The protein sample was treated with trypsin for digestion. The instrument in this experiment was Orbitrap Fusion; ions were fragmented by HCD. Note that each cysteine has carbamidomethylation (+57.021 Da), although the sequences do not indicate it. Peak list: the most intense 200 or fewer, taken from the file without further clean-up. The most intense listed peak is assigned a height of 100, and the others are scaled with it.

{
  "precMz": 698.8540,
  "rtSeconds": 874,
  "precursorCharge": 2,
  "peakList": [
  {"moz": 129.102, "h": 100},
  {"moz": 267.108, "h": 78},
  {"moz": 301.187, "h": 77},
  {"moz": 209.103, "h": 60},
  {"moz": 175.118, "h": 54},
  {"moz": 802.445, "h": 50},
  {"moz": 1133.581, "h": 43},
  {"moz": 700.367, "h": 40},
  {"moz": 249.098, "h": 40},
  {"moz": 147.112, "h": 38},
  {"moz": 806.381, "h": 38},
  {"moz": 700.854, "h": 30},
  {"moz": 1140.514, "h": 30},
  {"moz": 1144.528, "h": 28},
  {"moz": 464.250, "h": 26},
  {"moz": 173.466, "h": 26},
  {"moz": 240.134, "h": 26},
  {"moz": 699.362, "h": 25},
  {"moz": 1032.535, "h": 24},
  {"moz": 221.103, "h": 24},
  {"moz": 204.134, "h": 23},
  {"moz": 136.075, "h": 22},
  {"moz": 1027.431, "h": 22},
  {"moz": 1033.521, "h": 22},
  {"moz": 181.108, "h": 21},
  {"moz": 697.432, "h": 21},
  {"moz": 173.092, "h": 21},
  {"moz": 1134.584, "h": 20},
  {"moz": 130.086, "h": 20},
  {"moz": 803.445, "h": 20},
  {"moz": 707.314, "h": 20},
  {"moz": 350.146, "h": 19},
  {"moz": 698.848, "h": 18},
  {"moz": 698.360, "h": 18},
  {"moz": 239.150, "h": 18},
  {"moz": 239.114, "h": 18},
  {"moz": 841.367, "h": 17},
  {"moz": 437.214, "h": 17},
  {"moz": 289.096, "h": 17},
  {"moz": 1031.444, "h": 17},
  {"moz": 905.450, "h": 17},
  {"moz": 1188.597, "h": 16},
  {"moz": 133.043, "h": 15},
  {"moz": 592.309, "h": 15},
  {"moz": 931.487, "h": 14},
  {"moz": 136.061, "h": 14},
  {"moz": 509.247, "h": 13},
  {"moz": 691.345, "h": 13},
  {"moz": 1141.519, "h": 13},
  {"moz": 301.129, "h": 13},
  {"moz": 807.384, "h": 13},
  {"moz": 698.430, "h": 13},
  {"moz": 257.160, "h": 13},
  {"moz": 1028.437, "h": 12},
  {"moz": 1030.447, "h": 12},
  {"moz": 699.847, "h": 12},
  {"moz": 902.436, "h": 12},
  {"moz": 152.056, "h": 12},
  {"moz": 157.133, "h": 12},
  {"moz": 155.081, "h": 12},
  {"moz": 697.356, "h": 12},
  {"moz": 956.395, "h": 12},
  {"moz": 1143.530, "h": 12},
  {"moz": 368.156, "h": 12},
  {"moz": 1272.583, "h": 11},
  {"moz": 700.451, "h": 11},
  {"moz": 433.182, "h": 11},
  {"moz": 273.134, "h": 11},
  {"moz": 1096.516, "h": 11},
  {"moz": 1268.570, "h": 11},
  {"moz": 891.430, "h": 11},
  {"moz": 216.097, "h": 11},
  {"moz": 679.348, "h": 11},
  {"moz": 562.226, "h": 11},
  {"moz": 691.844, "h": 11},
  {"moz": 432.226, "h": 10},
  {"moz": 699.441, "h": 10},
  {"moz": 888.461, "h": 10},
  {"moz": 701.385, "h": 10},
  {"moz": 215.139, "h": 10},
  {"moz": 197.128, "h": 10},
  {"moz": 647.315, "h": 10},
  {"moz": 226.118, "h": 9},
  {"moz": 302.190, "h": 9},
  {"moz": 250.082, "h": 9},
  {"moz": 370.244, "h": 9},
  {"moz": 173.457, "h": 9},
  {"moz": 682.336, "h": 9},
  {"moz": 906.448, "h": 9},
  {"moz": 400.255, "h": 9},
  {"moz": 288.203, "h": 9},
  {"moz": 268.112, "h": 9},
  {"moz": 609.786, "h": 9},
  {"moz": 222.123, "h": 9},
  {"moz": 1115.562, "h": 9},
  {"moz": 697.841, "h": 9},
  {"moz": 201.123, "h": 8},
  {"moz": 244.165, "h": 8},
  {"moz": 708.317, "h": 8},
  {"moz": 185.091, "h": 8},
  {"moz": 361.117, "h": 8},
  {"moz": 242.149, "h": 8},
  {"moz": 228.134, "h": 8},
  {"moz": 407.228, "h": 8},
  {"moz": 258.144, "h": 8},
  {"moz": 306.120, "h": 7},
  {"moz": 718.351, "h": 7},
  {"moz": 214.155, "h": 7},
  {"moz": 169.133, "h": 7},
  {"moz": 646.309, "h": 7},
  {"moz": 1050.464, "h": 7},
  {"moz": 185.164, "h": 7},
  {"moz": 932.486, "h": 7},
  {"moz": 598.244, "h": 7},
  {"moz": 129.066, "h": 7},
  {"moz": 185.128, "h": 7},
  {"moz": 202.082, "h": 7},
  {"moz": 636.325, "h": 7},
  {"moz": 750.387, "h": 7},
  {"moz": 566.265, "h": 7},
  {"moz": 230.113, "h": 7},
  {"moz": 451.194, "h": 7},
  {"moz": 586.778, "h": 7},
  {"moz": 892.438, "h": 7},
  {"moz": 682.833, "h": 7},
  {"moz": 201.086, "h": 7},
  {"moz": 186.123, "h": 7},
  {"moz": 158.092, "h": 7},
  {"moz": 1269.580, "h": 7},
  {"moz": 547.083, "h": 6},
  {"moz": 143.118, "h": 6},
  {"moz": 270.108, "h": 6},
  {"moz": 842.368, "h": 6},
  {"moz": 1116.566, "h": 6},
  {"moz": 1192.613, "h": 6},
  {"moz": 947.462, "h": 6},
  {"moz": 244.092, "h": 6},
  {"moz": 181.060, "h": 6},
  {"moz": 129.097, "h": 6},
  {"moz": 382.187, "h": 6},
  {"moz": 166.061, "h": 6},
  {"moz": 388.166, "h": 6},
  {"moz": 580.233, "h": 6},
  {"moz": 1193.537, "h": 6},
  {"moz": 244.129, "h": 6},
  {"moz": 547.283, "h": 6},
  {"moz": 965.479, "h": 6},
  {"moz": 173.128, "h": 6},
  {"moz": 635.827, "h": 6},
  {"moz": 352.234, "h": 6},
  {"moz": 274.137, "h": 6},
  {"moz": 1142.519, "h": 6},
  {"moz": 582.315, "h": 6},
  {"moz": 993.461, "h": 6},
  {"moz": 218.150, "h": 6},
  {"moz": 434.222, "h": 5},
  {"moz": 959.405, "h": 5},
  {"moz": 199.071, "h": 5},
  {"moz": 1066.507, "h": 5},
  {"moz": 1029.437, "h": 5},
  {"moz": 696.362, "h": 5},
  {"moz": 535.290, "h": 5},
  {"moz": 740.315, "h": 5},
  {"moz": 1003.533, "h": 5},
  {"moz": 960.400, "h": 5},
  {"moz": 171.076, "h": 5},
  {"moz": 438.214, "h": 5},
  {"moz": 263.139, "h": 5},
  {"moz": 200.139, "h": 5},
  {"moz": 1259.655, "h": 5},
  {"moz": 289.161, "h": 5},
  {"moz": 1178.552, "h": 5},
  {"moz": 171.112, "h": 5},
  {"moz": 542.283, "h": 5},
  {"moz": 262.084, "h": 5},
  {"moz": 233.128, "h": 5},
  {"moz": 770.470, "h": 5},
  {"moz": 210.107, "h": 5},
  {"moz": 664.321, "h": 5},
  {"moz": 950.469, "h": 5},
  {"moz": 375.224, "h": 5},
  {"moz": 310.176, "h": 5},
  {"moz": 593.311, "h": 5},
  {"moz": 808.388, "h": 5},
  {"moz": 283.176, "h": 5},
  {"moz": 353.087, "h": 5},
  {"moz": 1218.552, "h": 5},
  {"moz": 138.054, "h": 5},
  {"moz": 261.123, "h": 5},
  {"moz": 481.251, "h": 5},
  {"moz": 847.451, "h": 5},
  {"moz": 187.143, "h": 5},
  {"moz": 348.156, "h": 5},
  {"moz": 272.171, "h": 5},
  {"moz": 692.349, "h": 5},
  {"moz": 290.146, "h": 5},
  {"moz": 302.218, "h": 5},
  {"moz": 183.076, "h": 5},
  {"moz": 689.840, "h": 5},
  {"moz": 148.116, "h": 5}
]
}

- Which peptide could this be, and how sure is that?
  HASNVGIATNMPGK, 99%

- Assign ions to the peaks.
  y1-18 129.102
y3 301.187
b2 209.103
y1 147.112
y2 204.134
a2 181.108
y1-17 130.086
parent^2+ 698.848
y12 1188.597
b5 509.247
b11 1096.516
b7 679.348
y4 432.226
y9 888.461
y6 647.315
y3 iso1 302.190
y7 718.351
b8 750.387
b6 566.265
y2-18 186.123
b10-18 947.462
b10 965.479
y11-18^2+ 542.283
b2 iso1 210.107
y3-18 283.176
a5 481.251
parent-18^2+ 689.840
y1 iso1 148.116

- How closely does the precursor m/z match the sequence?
  The calculated m/z is 698.8537, so the error is +0.4 ppm.

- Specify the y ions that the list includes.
  y1, y2, y3, y4, y6, y7, y9 and y12.

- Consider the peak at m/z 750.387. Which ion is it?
  m/z: 750.387 | Ion: b8 | Description: the first 8 residues (HASNVGIA), charge 1+

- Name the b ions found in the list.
  b2, b5, b6, b7, b8, b10 and b11.